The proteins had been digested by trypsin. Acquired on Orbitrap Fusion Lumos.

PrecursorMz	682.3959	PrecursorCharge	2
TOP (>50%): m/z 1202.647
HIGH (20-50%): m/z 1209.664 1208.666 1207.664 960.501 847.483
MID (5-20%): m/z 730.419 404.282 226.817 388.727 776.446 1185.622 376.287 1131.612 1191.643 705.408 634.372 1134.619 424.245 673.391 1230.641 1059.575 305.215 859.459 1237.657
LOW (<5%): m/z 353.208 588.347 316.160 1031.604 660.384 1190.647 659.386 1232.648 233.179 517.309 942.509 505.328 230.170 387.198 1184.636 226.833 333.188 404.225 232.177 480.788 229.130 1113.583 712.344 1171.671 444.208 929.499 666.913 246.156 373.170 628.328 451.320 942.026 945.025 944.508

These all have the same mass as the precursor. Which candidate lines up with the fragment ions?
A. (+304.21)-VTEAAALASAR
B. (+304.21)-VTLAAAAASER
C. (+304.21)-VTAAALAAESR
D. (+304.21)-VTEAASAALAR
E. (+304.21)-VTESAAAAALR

The answer is A.

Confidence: 0.99
Labelled peaks: 229.130 -> y_2-NH3, 246.156 -> y_2, 305.215 -> cleaved tag, 316.160 -> y_3-NH3, 333.188 -> y_3, 373.170 -> internal TEAA, 376.287 -> a_1, 387.198 -> y_4-NH3, 404.225 -> y_4, 404.282 -> b_1, 505.328 -> b_2, 517.309 -> y_5, 588.347 -> y_6, 634.372 -> b_3, 659.386 -> y_7, 673.391 -> precursor-H2O(2+), 705.408 -> b_4, 730.419 -> y_8, 776.446 -> b_5, 847.483 -> b_6, 859.459 -> y_9, 960.501 -> y_10, 1031.604 -> b_8, 1171.671 -> b_10-H2O